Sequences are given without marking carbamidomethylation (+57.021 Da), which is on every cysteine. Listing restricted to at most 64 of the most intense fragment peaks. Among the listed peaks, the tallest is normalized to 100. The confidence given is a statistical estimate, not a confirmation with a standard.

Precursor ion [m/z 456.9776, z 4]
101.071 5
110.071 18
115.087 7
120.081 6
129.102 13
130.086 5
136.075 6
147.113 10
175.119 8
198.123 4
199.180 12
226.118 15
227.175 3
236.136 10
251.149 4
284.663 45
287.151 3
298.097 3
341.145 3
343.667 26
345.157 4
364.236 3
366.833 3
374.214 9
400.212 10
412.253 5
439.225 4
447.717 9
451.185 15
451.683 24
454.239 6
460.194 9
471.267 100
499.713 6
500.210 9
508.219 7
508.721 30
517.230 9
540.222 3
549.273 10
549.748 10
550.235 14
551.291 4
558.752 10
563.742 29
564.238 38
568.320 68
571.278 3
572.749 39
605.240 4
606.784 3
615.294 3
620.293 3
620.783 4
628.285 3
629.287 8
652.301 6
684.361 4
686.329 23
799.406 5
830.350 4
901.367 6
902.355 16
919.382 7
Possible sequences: {"QWHSQHDPQLPPAQR": "99%"}
Chemical formula: C80H117N27O23
Monoisotopic mass: 1823.8816 Da
Mass error: -0.1 ppm
Explained intensity: 68%
Cleavages seen: 7 of 14
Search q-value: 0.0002
Measured neutral mass: 1823.881 Da
Residues whose order the peaks leave open: Q1-D7, A13-Q14
Marked peaks:
101.071 5 a1
110.071 18 H immonium
115.087 7 ?
120.081 6 ?
129.102 13 ?
130.086 5 ?
136.075 6 ?
147.113 10 ?
175.119 8 y1
198.123 4 internal PQ-CO
199.180 12 ?
226.118 15 internal PQ
227.175 3 ?
236.136 10 y4++
251.149 4 ?
284.663 45 y5++
287.151 3 a2
298.097 3 ?
341.145 3 internal DPQ
343.667 26 ?
345.157 4 ?
364.236 3 ?
366.833 3 ?
374.214 9 y3
400.212 10 ?
412.253 5 ?
439.225 4 ?
447.717 9 ?
451.185 15 b7-H2O++
451.683 24 b7-NH3++
454.239 6 y4-NH3
460.194 9 b7++
471.267 100 y4
499.713 6 b8-H2O++
500.210 9 b8-NH3++
508.219 7 ?
508.721 30 b8++
517.230 9 ?
540.222 3 ?
549.273 10 ?
549.748 10 ?
550.235 14 ?
551.291 4 y5-NH3
558.752 10 ?
563.742 29 b9-H2O++
564.238 38 b9-NH3++
568.320 68 y5
571.278 3 ?
572.749 39 b9++
605.240 4 ?
606.784 3 ?
615.294 3 ?
620.293 3 ?
620.783 4 b10-NH3++
628.285 3 ?
629.287 8 b10++
652.301 6 ?
684.361 4 ?
686.329 23 ?
799.406 5 ?
830.350 4 ?
901.367 6 b7-H2O
902.355 16 b7-NH3
919.382 7 b7

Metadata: Recorded for this sample: run type: standard; material: synthetic tryptic peptide pool. Mass spectrometer: Orbitrap Fusion ETD. Fragmentation method: HCD. The sample consists of synthetic peptides.